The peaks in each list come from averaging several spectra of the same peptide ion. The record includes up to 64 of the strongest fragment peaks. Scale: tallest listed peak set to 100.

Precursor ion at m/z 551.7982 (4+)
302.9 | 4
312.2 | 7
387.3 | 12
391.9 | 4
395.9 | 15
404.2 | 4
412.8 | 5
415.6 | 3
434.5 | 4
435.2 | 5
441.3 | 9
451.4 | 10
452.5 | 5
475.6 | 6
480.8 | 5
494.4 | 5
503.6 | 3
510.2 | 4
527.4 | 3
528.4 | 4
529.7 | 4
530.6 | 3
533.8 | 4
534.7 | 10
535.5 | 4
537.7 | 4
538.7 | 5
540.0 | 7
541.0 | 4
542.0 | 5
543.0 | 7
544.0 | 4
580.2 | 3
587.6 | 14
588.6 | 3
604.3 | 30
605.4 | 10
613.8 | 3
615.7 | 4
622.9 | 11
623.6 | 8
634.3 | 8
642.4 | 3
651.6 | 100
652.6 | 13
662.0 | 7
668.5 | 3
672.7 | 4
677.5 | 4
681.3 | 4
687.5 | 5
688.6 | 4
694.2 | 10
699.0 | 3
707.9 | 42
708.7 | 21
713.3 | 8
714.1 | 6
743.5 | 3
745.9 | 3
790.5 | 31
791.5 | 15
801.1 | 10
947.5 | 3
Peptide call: [iTRAQ8plex]-SK[iTRAQ8plex]YDAAGIWYEHR [near certain]
Modified residues: an iTRAQ 8-plex tag on the N-terminus and an iTRAQ 8-plex tag on K2
Bond coverage: 7 of 12
Assignments: 312.2 [y2], 441.3 [y3], 604.3 [y4], 790.5 [y5], 395.9 [y5++], 480.8 [y7++], 587.6 [b5++], 622.9 [b6++], 651.6 [b7++], 707.9 [b8++], 801.1 [b9++], 605.4 [y4 13C], 791.5 [y5 13C]

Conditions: The sample material stems from Arabidopsis thaliana. Fragmentation: CID. Low-resolution MS/MS; allow 0.5 m/z on fragment masses.